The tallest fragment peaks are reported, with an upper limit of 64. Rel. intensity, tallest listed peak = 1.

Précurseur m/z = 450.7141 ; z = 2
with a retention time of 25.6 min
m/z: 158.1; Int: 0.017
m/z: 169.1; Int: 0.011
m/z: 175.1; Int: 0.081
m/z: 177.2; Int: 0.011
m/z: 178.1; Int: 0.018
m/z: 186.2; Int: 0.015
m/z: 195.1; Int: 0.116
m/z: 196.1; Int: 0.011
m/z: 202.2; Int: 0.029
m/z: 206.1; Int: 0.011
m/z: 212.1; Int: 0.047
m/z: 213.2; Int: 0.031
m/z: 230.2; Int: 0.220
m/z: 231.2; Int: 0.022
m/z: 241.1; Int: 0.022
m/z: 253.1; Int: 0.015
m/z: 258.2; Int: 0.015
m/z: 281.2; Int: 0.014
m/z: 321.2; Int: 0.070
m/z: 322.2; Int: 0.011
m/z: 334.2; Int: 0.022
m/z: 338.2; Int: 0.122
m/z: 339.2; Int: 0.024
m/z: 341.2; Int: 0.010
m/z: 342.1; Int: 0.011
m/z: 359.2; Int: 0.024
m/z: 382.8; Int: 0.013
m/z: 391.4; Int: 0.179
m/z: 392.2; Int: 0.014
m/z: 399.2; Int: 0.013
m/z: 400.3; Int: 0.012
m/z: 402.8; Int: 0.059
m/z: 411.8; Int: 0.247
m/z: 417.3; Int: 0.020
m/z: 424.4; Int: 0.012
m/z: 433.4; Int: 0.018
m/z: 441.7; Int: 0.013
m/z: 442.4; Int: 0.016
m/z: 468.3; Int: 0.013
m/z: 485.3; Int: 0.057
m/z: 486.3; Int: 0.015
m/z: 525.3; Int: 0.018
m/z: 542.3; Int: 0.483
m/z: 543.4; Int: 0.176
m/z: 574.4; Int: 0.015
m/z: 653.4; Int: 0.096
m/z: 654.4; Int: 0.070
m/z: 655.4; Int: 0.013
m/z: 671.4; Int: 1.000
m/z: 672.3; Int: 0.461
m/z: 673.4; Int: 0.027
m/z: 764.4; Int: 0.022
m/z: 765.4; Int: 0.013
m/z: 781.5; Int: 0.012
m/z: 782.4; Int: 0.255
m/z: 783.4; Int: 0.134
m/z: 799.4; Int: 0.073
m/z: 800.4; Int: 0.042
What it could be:
- TQEGFYR (confidence 99%)
Modified residues: none | Formula: C40H57N11O13 | Calculated monoisotopic mass: 899.4137 Da | Error: -0.1 ppm | Intensity explained: 77% | Bonds covered: 6 of 6 | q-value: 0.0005 | Neutral mass: 899.414 Da | Order not shown by the fragments: none
Peak annotations:
175.1: y1+
202.2: a2+
212.1: b2-H2O+
230.2: b2+
321.2: y2-NH3+
338.2: y2+
359.2: b3+
391.4: y6-H2O++
485.3: y3+
486.3: y3+ iso1
542.3: y4+
543.4: y4+ iso1
653.4: y5-H2O+
671.4: y5+
672.3: y5+ iso1
782.4: y6-NH3+
783.4: y6-NH3+ iso1
799.4: y6+
800.4: y6+ iso1

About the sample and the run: Sample conditions: organism: enrichment culture (Acetobacterium wieringae and Comamonas sp.); material: cells; medium: H2/bicarbonate minimal medium; treatment: no isoprene; time: 10 days. Proteins were cut into peptides with trypsin. Instrument and fragmentation method: Orbitrap Fusion Lumos, HCD. Low-resolution MS/MS; allow 0.5 m/z on fragment masses.